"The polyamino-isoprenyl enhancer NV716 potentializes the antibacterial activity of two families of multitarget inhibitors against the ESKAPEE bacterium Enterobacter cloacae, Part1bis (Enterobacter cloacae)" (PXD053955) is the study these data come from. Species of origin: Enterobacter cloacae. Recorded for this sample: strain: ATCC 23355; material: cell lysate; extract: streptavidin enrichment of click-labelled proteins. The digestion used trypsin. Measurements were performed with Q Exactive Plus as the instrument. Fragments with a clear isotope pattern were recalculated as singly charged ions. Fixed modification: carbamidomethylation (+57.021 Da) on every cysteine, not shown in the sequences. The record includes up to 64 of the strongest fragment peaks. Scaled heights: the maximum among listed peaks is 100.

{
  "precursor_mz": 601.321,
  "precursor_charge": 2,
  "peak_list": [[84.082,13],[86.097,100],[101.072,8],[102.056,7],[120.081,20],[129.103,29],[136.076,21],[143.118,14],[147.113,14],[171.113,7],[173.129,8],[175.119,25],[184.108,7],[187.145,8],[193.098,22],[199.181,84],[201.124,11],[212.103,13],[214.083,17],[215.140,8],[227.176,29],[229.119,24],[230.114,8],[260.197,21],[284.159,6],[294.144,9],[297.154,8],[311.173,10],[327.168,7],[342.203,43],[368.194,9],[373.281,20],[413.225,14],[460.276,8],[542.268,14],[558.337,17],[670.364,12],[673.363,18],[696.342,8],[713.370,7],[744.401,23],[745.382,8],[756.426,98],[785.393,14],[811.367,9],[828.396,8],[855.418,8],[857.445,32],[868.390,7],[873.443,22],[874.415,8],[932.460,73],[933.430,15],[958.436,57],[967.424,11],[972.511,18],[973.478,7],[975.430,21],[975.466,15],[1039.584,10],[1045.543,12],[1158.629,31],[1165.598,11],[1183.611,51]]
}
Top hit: LIFDK(+43.01)ETHR (highly likely, 85%)
Mods: carbamylation on K5
Intensity explained: 32%
Cleavages seen: 6 of 8
Precursor neutral mass: 1200.627 Da
Residues the ladder does not order: T7-H8
Peaks accounted for:
86.097,immonium L/I
102.056,immonium E
120.081,immonium F
175.119,y1
199.181,a2
227.176,b2
413.225,y3
542.268,y4
696.342,y5-NH3
713.370,y5
811.367,y6-NH3
828.396,y6
873.443,b7-NH3
958.436,y7-NH3
975.466,y7